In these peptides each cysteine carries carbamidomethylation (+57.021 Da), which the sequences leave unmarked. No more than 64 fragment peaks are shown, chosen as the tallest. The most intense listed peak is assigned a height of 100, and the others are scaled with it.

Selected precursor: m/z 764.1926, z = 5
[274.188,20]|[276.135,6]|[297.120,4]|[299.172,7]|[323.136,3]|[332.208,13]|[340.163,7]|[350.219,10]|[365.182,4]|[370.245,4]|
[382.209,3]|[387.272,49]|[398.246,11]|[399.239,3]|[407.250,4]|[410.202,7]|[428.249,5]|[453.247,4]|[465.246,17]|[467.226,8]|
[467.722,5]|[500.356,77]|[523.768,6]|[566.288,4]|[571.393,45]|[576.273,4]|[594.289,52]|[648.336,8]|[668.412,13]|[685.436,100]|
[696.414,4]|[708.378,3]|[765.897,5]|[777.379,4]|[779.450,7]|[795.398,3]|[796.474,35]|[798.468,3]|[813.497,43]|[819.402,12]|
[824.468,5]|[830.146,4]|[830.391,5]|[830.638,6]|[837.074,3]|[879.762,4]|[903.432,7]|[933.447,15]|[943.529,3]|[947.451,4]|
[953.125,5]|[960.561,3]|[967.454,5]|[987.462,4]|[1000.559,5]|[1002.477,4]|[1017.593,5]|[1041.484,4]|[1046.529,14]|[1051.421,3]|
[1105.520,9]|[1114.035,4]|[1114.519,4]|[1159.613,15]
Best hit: HLVDEPQNLIKQN[+0.9840]CDQFEKLGEYGFQNALIVR
Chance of being right: 75%
Other candidates: HLVDEPQNLIKQ[+0.9840]NCDQFEKLGEYGFQNALIVR [20%]
Positional isomers that this scan does not fully resolve.
Taxon: Bos taurus | Neutral mass: 3815.927 Da
Fragment matches (first sequence):
274.188 → y2
276.135 → QF internal
299.172 → NAL internal
332.208 → b3-18
340.163 → PQN internal
350.219 → b3
370.245 → y3-17
387.272 → y3
407.250 → y7(2+)
410.202 → b7(2+)
428.249 → EKLG internal
453.247 → PQNL internal
465.246 → b4
467.226 → b8(2+)
500.356 → y4
523.768 → b9(2+)
571.393 → y5
576.273 → b5-18
594.289 → b5
668.412 → y6-17
685.436 → y6
765.897 → b13(2+)
796.474 → y7-17
813.497 → y7
819.402 → b7
879.762 → b22(3+)
903.432 → b15(2+)
933.447 → b8
943.529 → y8-17
953.125 → b24(3+)
960.561 → y8
967.454 → b16(2+)
1000.559 → y9-17
1017.593 → y9
1046.529 → b9
1105.520 → b18(2+)
1159.613 → b10

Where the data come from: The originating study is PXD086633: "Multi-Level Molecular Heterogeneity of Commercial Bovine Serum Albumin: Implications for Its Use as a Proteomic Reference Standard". Sample species: Bos taurus. Sample conditions: material: commercial serum albumin preparation; commercial source: Sigma-Aldrich; extract: reduced, carbamidomethylated, trypsin digest. enzyme=trypsin. The mass spectrometer used was Q Exactive, with HCD as the fragmentation method.